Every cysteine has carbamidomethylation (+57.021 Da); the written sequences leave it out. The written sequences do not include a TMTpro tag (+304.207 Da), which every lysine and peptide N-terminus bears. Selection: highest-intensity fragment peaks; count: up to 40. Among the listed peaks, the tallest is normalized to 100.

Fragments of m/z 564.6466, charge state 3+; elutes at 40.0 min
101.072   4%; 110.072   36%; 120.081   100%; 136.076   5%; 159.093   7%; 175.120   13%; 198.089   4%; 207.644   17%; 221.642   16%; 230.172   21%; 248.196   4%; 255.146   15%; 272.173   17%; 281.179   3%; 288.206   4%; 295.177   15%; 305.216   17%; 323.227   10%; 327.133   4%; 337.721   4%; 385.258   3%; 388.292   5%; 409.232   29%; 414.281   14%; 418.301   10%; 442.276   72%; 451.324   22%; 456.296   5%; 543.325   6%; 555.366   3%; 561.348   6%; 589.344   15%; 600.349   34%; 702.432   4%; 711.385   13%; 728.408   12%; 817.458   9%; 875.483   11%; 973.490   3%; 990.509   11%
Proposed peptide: HFLDFQGSAIPR
Reliability: confident
Other contenders: none close
Molecular formula: C72[13C]7H119N19[15N]2O20
Calculated monoisotopic mass: 1690.9116 Da
Precursor error: +3.8 ppm
Bonds covered: 11 of 11
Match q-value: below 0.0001
Organism: Mus musculus
Neutral mass: 1690.918 Da
Interpreted peaks:
imm(Q) 101.072
imm(H) 110.072
imm(F) 120.081
y1 175.120
b1 2+ 221.642
y2-NH3 255.146
y2 272.173
b2 2+ 295.177
whole tag 305.216
y3 385.258
b4 2+ 409.232
a1 414.281
b1 442.276
y4 456.296
y5 543.325
a2 561.348
b2 589.344
y6 600.349
b3 702.432
y7-NH3 711.385
y7 728.408
b4 817.458
y8 875.483
y9 990.509

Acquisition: The sample analysed here came from Mus musculus. Recorded for this sample: material: medial prefrontal cortex. Digestion of the proteins employed trypsin. Spectra were acquired on Orbitrap Fusion Lumos.